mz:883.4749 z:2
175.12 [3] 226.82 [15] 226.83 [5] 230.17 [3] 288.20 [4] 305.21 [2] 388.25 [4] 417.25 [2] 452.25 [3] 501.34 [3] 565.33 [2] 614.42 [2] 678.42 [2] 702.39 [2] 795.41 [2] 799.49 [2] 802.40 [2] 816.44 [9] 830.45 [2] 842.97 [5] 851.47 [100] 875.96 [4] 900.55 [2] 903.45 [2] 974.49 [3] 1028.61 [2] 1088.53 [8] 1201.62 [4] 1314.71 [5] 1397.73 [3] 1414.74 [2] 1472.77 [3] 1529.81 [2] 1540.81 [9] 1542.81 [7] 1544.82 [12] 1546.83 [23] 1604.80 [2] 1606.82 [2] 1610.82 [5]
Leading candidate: (+304.21)-M(+15.99)LINATQQEELR [fairly high]
Mods: a TMTpro tag on the N-terminus and oxidation on M1
Formula: C68[13C]7H129N19[15N]2O25S
Precursor error: -0.7 ppm
Intensity explained: 57%
Bond coverage: 9 of 11
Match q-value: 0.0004
Precursor neutral mass: 1764.935 Da
Peak labels: 851.47: prec-CH4SO 2+, 1088.53: y_9, 1314.71: y_11, 288.20: y_2, 1201.62: y_10, 974.49: y_8, 175.12: y_1, 501.34: b_2-CH4SO, 452.25: b_1, 802.40: y_6, 900.55: b_6-CH4SO, 799.49: b_5-CH4SO, 417.25: y_3, 565.33: b_2, 1028.61: b_7-CH4SO, 1414.74: b_10-CH4SO, 614.42: b_3-CH4SO, 903.45: y_7, 305.21: tag ion, 678.42: b_3

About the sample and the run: The peptides come from proteins digested with trypsin. Spectrometer: Orbitrap Fusion Lumos.